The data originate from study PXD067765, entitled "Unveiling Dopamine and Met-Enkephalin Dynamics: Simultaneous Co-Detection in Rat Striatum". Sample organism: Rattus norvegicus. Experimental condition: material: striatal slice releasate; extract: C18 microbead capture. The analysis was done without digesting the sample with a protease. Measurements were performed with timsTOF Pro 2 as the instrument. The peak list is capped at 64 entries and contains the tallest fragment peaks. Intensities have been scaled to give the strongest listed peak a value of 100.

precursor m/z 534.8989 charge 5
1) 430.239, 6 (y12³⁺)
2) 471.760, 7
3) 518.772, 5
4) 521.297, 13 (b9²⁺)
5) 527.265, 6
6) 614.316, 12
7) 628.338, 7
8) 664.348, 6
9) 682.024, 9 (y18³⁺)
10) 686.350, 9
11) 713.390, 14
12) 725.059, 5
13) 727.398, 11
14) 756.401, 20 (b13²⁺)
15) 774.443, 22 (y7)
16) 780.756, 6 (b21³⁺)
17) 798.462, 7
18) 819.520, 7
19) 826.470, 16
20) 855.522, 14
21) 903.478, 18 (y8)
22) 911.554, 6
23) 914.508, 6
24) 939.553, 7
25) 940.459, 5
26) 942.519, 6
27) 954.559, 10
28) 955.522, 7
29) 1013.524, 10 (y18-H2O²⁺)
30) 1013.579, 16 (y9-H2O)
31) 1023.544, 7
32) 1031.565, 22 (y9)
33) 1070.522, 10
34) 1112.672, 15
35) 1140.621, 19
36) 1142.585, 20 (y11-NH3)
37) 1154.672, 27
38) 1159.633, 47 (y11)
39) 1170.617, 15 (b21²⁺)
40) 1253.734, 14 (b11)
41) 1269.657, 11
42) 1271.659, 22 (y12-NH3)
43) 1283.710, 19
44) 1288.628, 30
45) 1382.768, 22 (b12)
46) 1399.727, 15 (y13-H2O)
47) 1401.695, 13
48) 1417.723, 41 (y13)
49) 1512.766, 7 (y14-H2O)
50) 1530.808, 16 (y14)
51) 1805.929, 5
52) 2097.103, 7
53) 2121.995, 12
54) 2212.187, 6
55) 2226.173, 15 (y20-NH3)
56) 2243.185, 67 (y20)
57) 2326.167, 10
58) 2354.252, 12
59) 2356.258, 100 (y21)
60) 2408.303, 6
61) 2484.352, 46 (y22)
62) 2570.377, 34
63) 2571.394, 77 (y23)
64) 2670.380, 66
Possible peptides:
  VSKLAKREEVLEEGAKEARSELAK (confidence 99%)
Mods: none
Calculated monoisotopic mass: 2669.4712 Da
Share of listed intensity explained: 58%
Backbone bonds with an ion: 14 of 23
Neutral mass: 2669.458 Da
Order not fixed by the main ion series: A5-K6, R7-E9, G14-A15, A18-E21, L22-K24